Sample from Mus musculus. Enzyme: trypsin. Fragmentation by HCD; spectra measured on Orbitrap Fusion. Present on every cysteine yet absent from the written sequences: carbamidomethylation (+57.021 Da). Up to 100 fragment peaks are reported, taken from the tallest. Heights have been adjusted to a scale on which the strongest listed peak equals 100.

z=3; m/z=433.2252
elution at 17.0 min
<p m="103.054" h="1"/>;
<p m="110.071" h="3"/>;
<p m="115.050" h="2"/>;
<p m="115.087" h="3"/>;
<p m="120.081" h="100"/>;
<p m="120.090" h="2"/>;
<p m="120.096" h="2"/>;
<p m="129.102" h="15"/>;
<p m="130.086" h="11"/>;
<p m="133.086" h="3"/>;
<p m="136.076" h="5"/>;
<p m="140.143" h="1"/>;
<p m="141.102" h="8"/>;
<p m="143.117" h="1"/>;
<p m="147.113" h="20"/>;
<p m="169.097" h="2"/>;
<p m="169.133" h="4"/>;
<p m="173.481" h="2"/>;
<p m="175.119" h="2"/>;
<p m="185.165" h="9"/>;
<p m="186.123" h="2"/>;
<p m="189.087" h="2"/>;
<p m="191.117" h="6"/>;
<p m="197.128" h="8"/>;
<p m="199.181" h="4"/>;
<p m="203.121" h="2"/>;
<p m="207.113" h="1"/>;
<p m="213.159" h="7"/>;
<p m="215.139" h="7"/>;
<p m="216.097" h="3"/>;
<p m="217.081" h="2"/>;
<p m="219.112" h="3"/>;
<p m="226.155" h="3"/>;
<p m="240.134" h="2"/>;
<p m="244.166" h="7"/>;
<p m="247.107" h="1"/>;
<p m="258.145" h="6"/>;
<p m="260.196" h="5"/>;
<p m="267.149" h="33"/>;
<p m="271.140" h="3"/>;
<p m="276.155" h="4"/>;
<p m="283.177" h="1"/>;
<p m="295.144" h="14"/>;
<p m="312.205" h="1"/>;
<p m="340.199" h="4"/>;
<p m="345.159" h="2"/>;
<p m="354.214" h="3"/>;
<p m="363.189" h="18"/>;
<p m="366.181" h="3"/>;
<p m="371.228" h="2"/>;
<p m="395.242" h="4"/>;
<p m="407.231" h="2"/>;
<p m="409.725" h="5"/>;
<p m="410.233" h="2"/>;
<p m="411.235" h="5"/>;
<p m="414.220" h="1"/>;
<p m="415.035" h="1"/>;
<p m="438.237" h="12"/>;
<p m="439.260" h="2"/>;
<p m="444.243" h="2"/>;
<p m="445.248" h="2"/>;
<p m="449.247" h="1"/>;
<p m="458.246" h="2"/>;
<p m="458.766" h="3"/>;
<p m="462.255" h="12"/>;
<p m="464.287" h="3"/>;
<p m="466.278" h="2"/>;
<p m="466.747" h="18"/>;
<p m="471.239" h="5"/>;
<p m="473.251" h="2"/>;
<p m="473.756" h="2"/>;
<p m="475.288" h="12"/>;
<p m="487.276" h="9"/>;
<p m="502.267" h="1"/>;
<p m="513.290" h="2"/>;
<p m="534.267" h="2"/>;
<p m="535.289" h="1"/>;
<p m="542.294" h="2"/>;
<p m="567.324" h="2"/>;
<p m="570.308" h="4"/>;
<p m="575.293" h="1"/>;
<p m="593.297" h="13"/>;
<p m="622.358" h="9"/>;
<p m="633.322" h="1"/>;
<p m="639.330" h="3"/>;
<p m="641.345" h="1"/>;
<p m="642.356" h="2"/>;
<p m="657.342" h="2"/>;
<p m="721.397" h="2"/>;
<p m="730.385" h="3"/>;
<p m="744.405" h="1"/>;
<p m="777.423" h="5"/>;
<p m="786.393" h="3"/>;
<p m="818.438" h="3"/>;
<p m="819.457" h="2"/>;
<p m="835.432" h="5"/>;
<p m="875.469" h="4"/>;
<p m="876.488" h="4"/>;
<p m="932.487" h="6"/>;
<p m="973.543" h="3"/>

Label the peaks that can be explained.
120.081,Imm-F
129.102,y1-H2O
130.086,y1-NH3
141.102,AP-CO internal
147.113,y1
169.097,AP internal
189.087,SE-CO internal
191.117,FA-CO internal
217.081,SE internal
219.112,FA internal
258.145,y2-H2O
267.149,a2
276.155,y2
295.144,b2
312.205,PK(gg)-CO internal
340.199,PK(gg) internal
363.189,y3
366.181,b3
411.235,APK(gg) internal
444.243,y4-H2O
462.255,y4
466.747,y7++
471.239,PK(gg)M internal
473.251,K(gg)MV internal
502.267,y8++
570.308,PK(gg)MV internal
593.297,y5
657.342,PK(gg)MVS internal
835.432,y6
932.487,y7

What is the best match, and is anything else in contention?
FFAPK(gg)MVSEK, 99%

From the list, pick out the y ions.
y1, y2, y3, y4, y5, y6, y7 and y8.

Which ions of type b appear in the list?
b2 and b3.

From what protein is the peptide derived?
Ras GTPase-activating-like protein IQGAP2 (Iqgap2, Q3UQ44), residues 81 to 90.

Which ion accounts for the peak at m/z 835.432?
Ion: y6. m/z: 835.432. Corresponds to the last 6 residues (KMVSEK), charge 1+.